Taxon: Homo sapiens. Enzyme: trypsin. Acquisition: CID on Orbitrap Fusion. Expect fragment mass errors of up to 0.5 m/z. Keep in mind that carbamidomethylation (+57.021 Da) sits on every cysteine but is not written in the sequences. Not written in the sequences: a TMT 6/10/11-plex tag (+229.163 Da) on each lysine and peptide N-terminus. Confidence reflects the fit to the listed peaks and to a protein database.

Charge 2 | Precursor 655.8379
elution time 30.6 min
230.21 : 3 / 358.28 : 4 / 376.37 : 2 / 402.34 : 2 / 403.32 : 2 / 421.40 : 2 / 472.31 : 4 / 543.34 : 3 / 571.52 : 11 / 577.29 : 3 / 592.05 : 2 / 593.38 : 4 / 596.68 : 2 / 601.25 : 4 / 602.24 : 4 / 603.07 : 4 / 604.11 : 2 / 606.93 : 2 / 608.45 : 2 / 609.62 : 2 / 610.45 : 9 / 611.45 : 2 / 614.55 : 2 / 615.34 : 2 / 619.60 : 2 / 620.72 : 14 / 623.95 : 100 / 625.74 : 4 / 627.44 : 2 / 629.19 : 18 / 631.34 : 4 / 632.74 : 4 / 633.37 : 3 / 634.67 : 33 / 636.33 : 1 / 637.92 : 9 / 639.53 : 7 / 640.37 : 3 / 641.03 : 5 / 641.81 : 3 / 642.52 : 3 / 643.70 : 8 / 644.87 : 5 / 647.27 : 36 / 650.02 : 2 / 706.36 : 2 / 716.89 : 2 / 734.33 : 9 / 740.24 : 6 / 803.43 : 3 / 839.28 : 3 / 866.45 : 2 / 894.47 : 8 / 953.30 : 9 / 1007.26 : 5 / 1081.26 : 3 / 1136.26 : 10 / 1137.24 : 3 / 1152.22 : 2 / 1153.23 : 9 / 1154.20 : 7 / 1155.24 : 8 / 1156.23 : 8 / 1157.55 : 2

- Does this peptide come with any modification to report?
  None to report.

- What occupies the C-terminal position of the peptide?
  R = arginine.

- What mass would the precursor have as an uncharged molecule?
  That works out to 1309.661 Da: (m/z − 1.00728) × 2.

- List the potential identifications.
  QNVYCLER (0.99)

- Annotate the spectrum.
  - 571.52: b3
- 1136.26: b7
- 953.30: y7
- 734.33: b4
- 894.47: b5
- 740.24: y5
- 1007.26: b6
- 472.31: b2
- 358.28: b1
- 839.28: y6
- 577.29: y4
- 1137.24: b7 13C
- 543.34: a3

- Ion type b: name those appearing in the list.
  b1, b2, b3, b4, b5, b6 and b7.